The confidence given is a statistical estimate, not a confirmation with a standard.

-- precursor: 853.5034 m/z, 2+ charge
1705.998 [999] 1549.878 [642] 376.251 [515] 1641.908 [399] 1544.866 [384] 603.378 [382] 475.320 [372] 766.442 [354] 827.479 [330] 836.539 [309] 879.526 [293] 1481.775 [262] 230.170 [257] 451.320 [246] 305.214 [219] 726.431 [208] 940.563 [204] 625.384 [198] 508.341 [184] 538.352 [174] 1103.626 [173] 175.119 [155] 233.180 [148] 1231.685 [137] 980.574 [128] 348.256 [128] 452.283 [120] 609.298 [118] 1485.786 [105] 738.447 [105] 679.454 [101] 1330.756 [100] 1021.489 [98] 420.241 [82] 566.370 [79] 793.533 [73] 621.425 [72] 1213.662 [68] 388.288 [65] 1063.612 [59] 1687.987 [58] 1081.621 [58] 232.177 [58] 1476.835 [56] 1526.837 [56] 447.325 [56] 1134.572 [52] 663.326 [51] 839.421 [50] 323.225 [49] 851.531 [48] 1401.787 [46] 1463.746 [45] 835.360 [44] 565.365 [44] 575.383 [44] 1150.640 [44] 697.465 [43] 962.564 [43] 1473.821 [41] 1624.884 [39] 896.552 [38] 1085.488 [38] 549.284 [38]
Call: (tmtpro)-AVQYLTTSSK(tmtpro) 99%
Modified residues: a TMTpro tag on the N-terminus and a TMTpro tag on K10
Molecular formula: C64[13C]14H130N14[15N]4O23
Theoretical neutral mass: 1704.9907 Da
Intensity explained: 55%
Protein's organism: Python bivittatus
Measured neutral mass: 1704.992 Da
Order not shown by the fragments: none
Fragment matches: 305.214: cleaved tag, 348.256: a1, 376.251: b1, 447.325: a2, 451.320: y1, 475.320: b2, 538.352: y2, 575.383: a3, 603.378: b3, 625.384: y3, 726.431: y4, 738.447: a4, 766.442: b4, 827.479: y5, 851.531: a5, 879.526: b5, 940.563: y6, 962.564: b6-H2O, 980.574: b6, 1063.612: b7-H2O, 1081.621: b7, 1103.626: y7, 1150.640: b8-H2O, 1231.685: y8, 1330.756: y9, 1705.998: parent

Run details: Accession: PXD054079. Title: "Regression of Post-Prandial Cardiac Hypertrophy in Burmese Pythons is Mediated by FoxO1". Species sampled: Python bivittatus. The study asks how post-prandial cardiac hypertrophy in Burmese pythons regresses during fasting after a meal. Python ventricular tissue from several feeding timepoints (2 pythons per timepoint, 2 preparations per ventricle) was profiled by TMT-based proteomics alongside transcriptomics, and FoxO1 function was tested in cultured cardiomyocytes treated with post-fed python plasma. Enzyme used for proteolysis: trypsin. The peptides were measured on Q Exactive HF-X. Fragment peaks have been charge-reduced to 1+ wherever their charge could be determined.